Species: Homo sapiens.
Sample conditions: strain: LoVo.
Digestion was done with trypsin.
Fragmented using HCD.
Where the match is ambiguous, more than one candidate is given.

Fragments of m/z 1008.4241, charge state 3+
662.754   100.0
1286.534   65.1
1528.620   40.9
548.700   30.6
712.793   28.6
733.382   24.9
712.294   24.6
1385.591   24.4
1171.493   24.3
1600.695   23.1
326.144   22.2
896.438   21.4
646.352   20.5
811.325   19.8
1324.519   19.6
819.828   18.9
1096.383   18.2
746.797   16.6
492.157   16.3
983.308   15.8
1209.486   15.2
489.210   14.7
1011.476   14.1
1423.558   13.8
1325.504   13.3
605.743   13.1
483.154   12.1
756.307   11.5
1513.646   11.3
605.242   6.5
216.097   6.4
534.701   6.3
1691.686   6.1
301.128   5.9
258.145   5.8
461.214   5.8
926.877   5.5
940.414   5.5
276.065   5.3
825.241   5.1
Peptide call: C[Carbamidomethyl]DDHHC[Carbamidomethyl]SALLDVSQVDC[Carbamidomethyl]DYSGNSIQK (0.99)
Chemical formula: C121H187N37O48S3 | Precursor mass error: +0.4 ppm | Matched intensity: 81% | Species: Homo sapiens | Observed mass: 3022.250 Da
Peak labels: int. SQ = 216.097, y2-NH3+ = 258.145, b2+ = 276.065, b8-H2O++ = 483.154, b8++ = 492.157, b9++ = 548.700, b10++ = 605.242, y6+ = 646.352, b11++ = 662.754, b12++ = 712.294, b12++ M+1 = 712.793, y7+ = 733.382, b13-H2O++ = 746.797, b14-NH3++ = 811.325, b14++ = 819.828, b6+ = 825.241, y8+ = 896.438, b16++ = 926.877, b8+ = 983.308, y9+ = 1011.476, b9+ = 1096.383, y10+ = 1171.493, b10+ = 1209.486, y11+ = 1286.534, b11+ = 1324.519, y12+ = 1385.591, b12+ = 1423.558, y13+ = 1513.646, y14+ = 1600.695